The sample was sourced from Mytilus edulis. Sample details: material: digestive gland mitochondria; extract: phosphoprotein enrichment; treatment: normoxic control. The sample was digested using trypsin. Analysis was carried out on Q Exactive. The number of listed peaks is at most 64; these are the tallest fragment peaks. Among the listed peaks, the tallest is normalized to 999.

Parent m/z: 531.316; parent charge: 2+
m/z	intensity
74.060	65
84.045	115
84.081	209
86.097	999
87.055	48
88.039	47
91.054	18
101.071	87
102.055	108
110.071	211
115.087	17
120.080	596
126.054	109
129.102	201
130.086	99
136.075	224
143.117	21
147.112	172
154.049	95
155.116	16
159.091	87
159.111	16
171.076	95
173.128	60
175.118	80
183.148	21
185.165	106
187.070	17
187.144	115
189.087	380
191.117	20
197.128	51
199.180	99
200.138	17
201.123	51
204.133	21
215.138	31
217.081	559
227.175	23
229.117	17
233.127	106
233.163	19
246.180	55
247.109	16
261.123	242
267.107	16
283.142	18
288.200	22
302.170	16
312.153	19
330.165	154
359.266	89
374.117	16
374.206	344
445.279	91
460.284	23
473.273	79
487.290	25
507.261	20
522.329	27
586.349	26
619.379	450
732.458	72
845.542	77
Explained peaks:
y_1 +K 147.112
y_2 +V 246.180
y_3 +L 359.266
y_4 +Y 522.329
y_5 +P 619.379
y_6 +I 732.458
y_7 +L 845.542
b_2 +SE 217.081
b_3 +L 330.165
y_1-18 129.102
y_1-17 130.086
b_3-18 312.153
a_2 189.087
a_3 302.170
int(LI-28) 199.180
int(LI) 227.175
int(PY-28) 233.127
int(PY) 261.123
int(IPY) 374.206
int(PYLV) 473.273
int(LIPY) 487.290
imm(E-18) 84.045
imm(K-17) 84.081
imm(L/I) 86.097
imm(E) 102.055
imm(Y) 136.075
Peptide call: SELIPYLVK 99%
Elemental formula: C51H84N10O14
Monoisotopic mass: 1060.6168 Da
Explained intensity: 67%
Protein match: Translation initiation factor eIF2B subunit gamma (MEDL_18594, A0A8S3R8L8)
Species: Mytilus edulis
Observed mass: 1060.617 Da
Stretches of unproven order: S1-E2